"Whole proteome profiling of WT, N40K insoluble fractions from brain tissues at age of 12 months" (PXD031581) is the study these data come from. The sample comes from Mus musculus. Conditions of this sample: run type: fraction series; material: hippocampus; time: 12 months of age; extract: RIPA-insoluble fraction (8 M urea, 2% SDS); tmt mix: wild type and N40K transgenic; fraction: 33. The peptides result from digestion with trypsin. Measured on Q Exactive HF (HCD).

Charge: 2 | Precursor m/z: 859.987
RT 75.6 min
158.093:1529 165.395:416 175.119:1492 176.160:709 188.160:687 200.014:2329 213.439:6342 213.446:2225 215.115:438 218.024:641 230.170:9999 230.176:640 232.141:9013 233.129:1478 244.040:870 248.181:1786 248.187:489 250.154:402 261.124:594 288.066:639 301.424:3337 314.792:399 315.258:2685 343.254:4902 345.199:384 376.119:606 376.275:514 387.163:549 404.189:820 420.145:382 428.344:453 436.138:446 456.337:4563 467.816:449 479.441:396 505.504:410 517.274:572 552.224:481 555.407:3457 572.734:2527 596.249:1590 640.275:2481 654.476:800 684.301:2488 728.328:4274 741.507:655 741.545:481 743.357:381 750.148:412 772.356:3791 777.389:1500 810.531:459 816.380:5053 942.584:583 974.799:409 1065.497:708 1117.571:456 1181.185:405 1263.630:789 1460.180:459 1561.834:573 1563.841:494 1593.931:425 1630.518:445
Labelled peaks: y(1) = 175.119; y(2) = 232.141; y(4) = 404.189; y(5) = 517.274; y(7) = 777.389; y(10) = 1065.497; y(12) = 1263.630; b(1) = 343.254; b(2) = 456.337; b(3) = 555.407; b(4) = 654.476; b(5) = 741.507; b(7) = 942.584; y(1)-17 = 158.093; y(2)-17 = 215.115; y(4)-17 = 387.163; b(6)-18 = 810.531; a(1) = 315.258; a(2) = 428.344; intact tag = 230.170
Proposed sequence: [+229.1629]-LLVVSSNPYLGDGR
Match confidence: 0.99
PTMs: a TMT 6/10/11-plex tag on the N-terminus
Formula: C74[13C]4H128N19[15N]O23
Bonds covered: 10 of 13
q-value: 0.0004
Stretches of unproven order: S6-N7, P8-Y9, G11-D12